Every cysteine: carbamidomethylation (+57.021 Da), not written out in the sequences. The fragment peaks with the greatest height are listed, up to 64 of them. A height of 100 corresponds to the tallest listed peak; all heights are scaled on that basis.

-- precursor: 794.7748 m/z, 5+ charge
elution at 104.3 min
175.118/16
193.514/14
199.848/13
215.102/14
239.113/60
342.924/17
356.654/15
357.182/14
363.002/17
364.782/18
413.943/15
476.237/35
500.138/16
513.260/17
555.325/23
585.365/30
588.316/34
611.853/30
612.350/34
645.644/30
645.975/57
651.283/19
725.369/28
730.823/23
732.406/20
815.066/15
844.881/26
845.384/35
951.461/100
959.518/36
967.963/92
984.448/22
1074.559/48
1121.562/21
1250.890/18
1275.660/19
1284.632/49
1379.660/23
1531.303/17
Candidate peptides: {"THSDSKPYGPM(ox)SVGLDFSLPGMEHVYGIPEHADNLR": "90%"}
Theoretical neutral mass: 3968.8462 Da | Matched intensity: 54% | Backbone bonds with an ion: 10 of 35 | Protein's organism: Homo sapiens
Fragment ions: 951.461 y8, 967.963 y17++, 239.113 b2, 645.975 y17+++ isotope, 1284.632 y11, 845.384 b16++ isotope, 476.237 y8++, 588.316 y5, 645.644 y17+++, 725.369 y6, 844.881 b16++, 730.823 b14++, 1121.562 y10, 175.118 y1

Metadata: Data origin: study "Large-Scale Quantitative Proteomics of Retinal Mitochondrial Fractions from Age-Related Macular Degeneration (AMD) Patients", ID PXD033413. organism=Homo sapiens. Proteins were proteolysed with trypsin. Data acquired on Orbitrap Fusion Lumos.